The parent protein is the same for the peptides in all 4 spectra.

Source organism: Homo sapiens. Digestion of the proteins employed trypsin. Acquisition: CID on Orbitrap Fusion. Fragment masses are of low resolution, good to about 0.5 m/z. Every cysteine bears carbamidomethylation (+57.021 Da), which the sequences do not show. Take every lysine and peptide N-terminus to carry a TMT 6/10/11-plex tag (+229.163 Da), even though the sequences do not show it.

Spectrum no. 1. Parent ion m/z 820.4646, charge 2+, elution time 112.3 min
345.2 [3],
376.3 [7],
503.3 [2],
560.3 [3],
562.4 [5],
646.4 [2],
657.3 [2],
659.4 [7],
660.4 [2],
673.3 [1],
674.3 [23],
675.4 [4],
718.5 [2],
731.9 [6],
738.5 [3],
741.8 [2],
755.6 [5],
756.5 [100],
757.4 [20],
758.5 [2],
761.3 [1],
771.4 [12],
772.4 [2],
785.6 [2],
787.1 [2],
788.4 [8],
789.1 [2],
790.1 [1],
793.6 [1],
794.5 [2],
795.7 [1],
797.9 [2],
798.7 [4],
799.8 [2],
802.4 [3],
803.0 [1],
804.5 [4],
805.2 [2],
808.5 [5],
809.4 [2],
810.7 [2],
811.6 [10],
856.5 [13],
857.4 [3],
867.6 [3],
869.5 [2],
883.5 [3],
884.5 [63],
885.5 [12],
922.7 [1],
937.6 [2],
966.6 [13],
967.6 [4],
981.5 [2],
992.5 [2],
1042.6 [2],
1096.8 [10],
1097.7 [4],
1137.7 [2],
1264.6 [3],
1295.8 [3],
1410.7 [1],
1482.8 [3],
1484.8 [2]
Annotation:
| m/z | ion |
|---|---|
| 345.2 | b1 |
| 376.3 | y1 |
| 503.3 | b3 |
| 560.3 | b4 |
| 562.4 | y2 |
| 659.4 | y3 |
| 660.4 | y3 M+1 |
| 674.3 | b5 |
| 675.4 | b5 M+1 |
| 738.5 | y4-H2O |
| 756.5 | y4 |
| 757.4 | y4 M+1 |
| 771.4 | b6 |
| 772.4 | b6 M+1 |
| 811.6 | parent-H2O²⁺ |
| 856.5 | a7 |
| 867.6 | b7-NH3 |
| 884.5 | b7 |
| 885.5 | b7 M+1 |
| 966.6 | y6 |
| 967.6 | y6 M+1 |
| 981.5 | b8 |
| 1264.6 | b10 |
| 1295.8 | y10 |
Peptide matches:
  DGTGNPIPPWK (0.99)

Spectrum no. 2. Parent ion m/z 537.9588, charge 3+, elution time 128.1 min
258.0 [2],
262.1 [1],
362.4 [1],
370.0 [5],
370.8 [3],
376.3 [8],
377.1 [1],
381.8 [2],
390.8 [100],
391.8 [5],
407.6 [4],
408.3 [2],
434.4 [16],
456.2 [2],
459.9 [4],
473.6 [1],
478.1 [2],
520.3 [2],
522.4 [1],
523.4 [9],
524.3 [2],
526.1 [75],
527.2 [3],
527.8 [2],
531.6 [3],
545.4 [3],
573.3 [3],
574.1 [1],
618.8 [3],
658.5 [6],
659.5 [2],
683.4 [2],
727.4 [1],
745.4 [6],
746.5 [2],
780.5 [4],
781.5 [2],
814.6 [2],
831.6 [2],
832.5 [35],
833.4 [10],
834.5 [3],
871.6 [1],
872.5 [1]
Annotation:
| m/z | ion |
|---|---|
| 376.3 | y1 |
| 377.1 | y1 M+1 |
| 390.8 | y4²⁺ |
| 434.4 | y5²⁺ |
| 523.4 | y2 |
| 524.3 | y2 M+1 |
| 658.5 | b3 |
| 659.5 | b3 M+1 |
| 745.4 | b4 |
| 746.5 | b4 M+1 |
| 780.5 | y4 |
| 781.5 | y4 M+1 |
| 832.5 | b5 |
| 833.4 | b5 M+1 |
Peptide matches:
  EWLSSPCFK (0.99)

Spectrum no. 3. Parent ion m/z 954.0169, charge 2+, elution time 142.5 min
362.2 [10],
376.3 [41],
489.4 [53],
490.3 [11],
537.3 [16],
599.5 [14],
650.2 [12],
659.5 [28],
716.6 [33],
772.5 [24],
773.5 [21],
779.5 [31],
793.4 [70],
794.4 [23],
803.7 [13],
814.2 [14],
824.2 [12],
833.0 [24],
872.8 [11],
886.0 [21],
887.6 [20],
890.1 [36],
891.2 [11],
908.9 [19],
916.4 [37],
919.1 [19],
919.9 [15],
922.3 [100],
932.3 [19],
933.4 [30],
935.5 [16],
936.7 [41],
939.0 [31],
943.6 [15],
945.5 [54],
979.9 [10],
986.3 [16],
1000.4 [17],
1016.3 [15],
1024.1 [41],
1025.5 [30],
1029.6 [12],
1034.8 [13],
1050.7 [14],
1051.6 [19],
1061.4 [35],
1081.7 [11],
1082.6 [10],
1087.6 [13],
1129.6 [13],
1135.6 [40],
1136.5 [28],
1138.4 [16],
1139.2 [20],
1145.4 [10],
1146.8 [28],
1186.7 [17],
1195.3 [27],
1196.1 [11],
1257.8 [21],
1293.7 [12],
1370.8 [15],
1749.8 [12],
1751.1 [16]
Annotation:
| m/z | ion |
|---|---|
| 362.2 | a1 |
| 537.3 | b2 |
| 650.2 | b3 |
| 772.5 | y7 |
| 779.5 | b4 |
| 887.6 | y8 |
| 1135.6 | b7 |
| 1136.5 | b7 M+1 |
| 1257.8 | y11 |
| 1293.7 | b9 |
| 1370.8 | y12 |
Peptide matches:
  CFLEQIDSAVNIIR (0.99)

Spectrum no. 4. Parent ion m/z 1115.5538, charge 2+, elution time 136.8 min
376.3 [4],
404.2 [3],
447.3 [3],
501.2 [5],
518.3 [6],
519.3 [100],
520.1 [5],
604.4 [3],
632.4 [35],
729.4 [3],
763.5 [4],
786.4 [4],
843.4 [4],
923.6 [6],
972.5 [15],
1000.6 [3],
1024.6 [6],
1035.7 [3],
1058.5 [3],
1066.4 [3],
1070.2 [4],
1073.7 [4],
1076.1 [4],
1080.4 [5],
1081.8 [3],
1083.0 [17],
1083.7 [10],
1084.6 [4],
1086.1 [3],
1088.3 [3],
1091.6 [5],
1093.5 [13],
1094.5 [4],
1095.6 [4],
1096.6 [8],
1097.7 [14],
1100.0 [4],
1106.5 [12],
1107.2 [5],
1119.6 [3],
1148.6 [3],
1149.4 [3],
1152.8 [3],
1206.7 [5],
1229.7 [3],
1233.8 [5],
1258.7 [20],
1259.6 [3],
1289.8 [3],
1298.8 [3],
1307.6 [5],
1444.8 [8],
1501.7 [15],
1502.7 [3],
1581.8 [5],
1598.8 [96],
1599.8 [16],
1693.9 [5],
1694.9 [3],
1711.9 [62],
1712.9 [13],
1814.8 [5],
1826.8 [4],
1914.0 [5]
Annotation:
| m/z | ion |
|---|---|
| 376.3 | a2 |
| 404.2 | b2 |
| 501.2 | b3-H2O |
| 519.3 | b3 |
| 520.1 | b3 M+1 |
| 604.4 | a4 |
| 632.4 | b4 |
| 729.4 | b5 |
| 763.5 | y6 |
| 786.4 | b6 |
| 843.4 | b7 |
| 923.6 | y7 |
| 972.5 | b8 |
| 1024.6 | y8 |
| 1091.6 | a9 |
| 1093.5 | y9-H2O |
| 1106.5 | parent-H2O²⁺ |
| 1119.6 | b9 |
| 1206.7 | b10 |
| 1258.7 | y10 |
| 1259.6 | y10 M+1 |
| 1289.8 | b11-H2O |
| 1307.6 | b11 |
| 1444.8 | y12 |
| 1501.7 | y13 |
| 1502.7 | y13 M+1 |
| 1581.8 | y14-NH3 |
| 1598.8 | y14 |
| 1599.8 | y14 M+1 |
| 1693.9 | y15-H2O |
| 1711.9 | y15 |
| 1712.9 | y15 M+1 |
| 1814.8 | b15 |
| 1826.8 | y16 |
| 1914.0 | y17 |
Peptide matches:
  SSDLPGGEFSTCFTVLQR (0.99)

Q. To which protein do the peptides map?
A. 2'-5'-oligoadenylate synthase 2 (OAS2, P29728).

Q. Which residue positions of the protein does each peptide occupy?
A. CFLEQIDSAVNIIR (361-374), SSDLPGGEFSTCFTVLQR (512-529), EWLSSPCFK (662-670), DGTGNPIPPWK (671-681).

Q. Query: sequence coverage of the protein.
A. Sequence coverage is 7% (52 of 719 residues).